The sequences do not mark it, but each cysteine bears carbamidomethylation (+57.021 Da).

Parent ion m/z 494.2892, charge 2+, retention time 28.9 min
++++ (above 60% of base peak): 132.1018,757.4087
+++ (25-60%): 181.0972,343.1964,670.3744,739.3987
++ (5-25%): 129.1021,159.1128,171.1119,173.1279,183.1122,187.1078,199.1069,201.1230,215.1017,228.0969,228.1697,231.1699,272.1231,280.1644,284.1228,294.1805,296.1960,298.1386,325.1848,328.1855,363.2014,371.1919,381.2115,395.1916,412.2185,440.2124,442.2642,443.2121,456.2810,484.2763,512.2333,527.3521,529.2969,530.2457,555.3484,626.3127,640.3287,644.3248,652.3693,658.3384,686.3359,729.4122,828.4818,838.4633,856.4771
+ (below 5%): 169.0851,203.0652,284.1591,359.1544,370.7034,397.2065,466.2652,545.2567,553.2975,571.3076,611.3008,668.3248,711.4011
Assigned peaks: y1 (132.1018), int. SV-CO (159.1128), int. SV (187.1078), int. DS (203.0652), int. DV (215.1017), b2 (228.1697), y2 (231.1699), b3-H2O (325.1848), int. DVL (328.1855), b3 (343.1964), b4 (442.2642), int. DVLD (443.2121), int. KDVL (456.2810), a5 (527.3521), b5 (555.3484), b6-H2O (652.3693), b6 (670.3744), a7 (729.4122), b7-H2O (739.3987), b7 (757.4087), a8 (828.4818), b8-H2O (838.4633), b8 (856.4771)
Putative IDs:
- VKDVLDSVL, 99%
Mods: none; Elemental formula: C44H78N10O15; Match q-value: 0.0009; Protein: Dermcidin (DCD, P81605); Protein positions: 102-110; Species: Homo sapiens

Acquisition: Biological source: Homo sapiens. Sample details: material: EGFR immunoprecipitate from colorectal cancer cells (in-gel digest); extract: EGFR immunoprecipitation, ~170 kDa gel band. Proteins were proteolysed with trypsin. Acquisition: HCD on Orbitrap Fusion.